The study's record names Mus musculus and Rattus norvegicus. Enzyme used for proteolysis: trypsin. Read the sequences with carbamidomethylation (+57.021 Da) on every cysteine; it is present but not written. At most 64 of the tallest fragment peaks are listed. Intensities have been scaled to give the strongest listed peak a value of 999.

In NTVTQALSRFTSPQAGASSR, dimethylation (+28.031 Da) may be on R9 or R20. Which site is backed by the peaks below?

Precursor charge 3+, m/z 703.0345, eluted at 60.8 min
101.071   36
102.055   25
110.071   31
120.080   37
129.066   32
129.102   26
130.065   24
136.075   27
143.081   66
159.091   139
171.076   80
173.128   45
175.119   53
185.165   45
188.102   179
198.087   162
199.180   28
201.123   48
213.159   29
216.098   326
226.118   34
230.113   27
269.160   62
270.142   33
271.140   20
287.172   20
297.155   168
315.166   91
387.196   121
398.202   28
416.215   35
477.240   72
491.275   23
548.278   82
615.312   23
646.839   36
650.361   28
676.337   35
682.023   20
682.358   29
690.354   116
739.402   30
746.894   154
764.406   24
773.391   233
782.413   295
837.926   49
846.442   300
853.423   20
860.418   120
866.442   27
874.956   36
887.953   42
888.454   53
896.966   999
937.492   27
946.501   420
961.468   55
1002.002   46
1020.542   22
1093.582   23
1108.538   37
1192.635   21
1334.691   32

Answer: R9 (NTVTQALSR(+28.03)FTSPQAGASSR). Ion evidence (y8 2+ at 387.196, y6 at 548.278 and y9 at 860.418) fits R9, not R20.

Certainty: 0.90
Peak labels: y1 +R = 175.12, y5 = 477.24, y6 +A = 548.28, y7 +Q = 676.34, y8 +P = 773.39, y8 2+ = 387.20, y9 +S = 860.42, y10 +T = 961.47, y11 +F = 1108.54, y12 2+ +R(+28.03) = 646.84, y13 2+ +S = 690.35, y14 2+ +L = 746.89, y15 2+ +A = 782.41, y16 2+ +Q = 846.44, y17 2+ +T = 896.97, y18 2+ +V = 946.50, b2 +NT = 216.10, b3 +V = 315.17, b4 +T = 416.22, b6 +QA = 615.31, y16-NH3 2+ = 837.93, y17-NH3 2+ = 888.45, y18-H2O 2+ = 937.49, b2-H2O = 198.09, b3-H2O = 297.16, b4-H2O = 398.20, b9-H2O 2+ = 491.28, a2 = 188.10, a3 = 287.17, int. AG = 129.07, int. TV-CO = 173.13, int. TV = 201.12, int. PQ = 226.12, int. TQ = 230.11, imm. Q = 101.07, imm. F = 120.08